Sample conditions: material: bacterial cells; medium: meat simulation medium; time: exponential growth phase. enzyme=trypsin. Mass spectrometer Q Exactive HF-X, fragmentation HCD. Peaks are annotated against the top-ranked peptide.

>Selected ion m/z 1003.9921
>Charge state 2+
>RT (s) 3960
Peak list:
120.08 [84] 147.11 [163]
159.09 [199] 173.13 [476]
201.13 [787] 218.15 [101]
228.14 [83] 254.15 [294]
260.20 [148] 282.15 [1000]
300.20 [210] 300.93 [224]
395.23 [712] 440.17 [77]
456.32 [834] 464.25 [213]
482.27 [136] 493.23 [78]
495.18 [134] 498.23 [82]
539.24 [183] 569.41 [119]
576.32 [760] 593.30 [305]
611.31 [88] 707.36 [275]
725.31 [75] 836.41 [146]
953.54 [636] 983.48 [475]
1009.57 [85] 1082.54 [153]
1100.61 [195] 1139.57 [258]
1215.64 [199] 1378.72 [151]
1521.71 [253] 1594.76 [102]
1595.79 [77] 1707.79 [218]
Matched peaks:
147.11 y(1) +K
218.15 y(2) +A
576.32 y(5) +PNF
707.36 y(6) +M
836.41 y(7) +E
983.48 y(8) +F
1082.54 y(9) +V
1139.57 y(10) +G
1521.71 y(14)
1707.79 y(15) +W
201.13 b(2) +TV
300.20 b(3) +V
173.13 a(2)
120.08 imm(F)
159.09 imm(W)
Candidate: TVVWN(-nh3)GPMGVFEMPNFAK
Probability: 0.70
Also possible: something unlisted [0.30]